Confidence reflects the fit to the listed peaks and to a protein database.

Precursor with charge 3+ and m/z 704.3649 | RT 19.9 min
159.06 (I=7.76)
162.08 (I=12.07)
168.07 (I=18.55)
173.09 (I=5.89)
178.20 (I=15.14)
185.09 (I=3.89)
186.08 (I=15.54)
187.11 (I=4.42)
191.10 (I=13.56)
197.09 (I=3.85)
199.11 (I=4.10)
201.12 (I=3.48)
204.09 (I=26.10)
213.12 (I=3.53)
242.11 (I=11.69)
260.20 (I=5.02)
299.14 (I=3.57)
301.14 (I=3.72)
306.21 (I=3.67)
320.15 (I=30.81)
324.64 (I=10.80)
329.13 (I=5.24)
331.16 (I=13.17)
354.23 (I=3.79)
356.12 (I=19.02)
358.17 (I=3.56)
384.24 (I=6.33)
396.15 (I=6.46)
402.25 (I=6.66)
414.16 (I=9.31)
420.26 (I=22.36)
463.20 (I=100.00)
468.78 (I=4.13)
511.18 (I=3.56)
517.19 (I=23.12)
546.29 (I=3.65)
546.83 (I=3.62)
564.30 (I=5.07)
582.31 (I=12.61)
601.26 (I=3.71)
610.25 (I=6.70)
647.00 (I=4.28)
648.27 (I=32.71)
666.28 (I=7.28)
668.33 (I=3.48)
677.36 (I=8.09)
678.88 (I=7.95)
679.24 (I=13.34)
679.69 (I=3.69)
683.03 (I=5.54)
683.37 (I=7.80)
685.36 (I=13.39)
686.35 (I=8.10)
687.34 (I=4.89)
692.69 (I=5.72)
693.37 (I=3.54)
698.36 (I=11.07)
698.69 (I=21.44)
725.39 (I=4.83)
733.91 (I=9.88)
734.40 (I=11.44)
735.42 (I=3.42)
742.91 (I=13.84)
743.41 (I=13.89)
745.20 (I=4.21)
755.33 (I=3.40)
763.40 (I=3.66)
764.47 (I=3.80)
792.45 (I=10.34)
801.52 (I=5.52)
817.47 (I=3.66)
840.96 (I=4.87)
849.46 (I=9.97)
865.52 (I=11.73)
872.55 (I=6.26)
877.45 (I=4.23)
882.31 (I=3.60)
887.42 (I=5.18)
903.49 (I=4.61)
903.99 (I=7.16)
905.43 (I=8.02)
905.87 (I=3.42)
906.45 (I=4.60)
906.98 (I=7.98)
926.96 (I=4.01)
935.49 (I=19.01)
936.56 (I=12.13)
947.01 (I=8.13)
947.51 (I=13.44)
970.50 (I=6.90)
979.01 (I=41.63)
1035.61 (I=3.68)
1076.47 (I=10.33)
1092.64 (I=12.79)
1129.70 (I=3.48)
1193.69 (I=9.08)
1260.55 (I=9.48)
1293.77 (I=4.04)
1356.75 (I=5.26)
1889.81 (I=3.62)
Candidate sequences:
* GPSGDNVQYTGVATTM(ox)KKLK: 99%
Explained intensity: 40%
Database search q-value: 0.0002
Stretches of unproven order: T15-K18, L19-K20
Peak assignments:
y18²⁺	979.01
prec-NH3³⁺	698.69
y17²⁺	935.49
y13²⁺ iso1	743.41
y13²⁺	742.91
y18-CH4SO²⁺ iso1	947.51
y19³⁺	685.36
y10	1092.64
y8	936.56
y7	865.52
b3	242.11
y13-NH3²⁺	734.40
prec-H2O³⁺	698.36
y14²⁺	792.45
b11	1076.47
y15²⁺	849.46
y13-H2O²⁺	733.91
b5	414.16
y11	1193.69
y18-CH4SO²⁺	947.01
y16²⁺	906.98
y12²⁺	678.88
prec-CH4SO³⁺ iso1	683.37
y17-CH4SO²⁺ iso1	903.99
y18-NH3²⁺	970.50
b7-NH3	610.25
b5-H2O	396.15
y8-CH4SO	872.55
prec-CH4SO³⁺	683.03
y7-CH4SO	801.52
y12	1356.75
y2	260.20
y15-NH3²⁺	840.96
y17-CH4SO²⁺	903.49
y8²⁺	468.78
y6	764.47
y9	1035.61
y15-CH4SO²⁺	817.47
y10²⁺	546.83
b4	299.14
b6-NH3	511.18
b8	755.33

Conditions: Sample species: Physcomitrium patens. The peptides were not produced by a protease digestion step. Instrument: Q Exactive HF, HCD.